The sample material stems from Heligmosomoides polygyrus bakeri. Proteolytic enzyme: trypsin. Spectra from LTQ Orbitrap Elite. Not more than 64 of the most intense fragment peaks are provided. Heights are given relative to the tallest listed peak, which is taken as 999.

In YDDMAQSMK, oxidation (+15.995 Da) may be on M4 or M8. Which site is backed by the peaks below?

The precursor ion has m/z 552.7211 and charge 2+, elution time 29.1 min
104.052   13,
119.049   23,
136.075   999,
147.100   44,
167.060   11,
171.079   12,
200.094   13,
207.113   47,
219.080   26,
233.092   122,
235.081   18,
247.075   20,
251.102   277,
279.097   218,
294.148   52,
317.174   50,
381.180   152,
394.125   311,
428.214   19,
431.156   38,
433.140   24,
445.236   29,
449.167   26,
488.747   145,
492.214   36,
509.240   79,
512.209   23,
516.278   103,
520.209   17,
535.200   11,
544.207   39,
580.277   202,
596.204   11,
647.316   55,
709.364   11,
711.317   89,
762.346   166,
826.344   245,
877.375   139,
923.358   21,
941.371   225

The site is M8, and the peptide is written YDDMAQSM(ox)K. It is M8, and not M4, that fits y3 at 381.180, y4 at 509.240 and y5 at 580.277.

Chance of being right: 99%
Marked peaks: {"imm. M": 104.05, "imm. Y": 136.08, "int DM-CO": 219.08, "int DM": 247.08, "a2": 251.10, "b2": 279.10, "y2": 294.15, "y3": 381.18, "b3": 394.13, "int DDMA": 433.14, "y4-NH3": 492.21, "y4": 509.24, "y5-CH4SO": 516.28, "parent-NH3^2": 544.21, "y5": 580.28, "b5": 596.20, "y6-CH4SO": 647.32, "y6": 711.32, "y7-CH4SO": 762.35, "y7": 826.34, "y8-CH4SO": 877.38, "y8-H2O": 923.36, "y8": 941.37}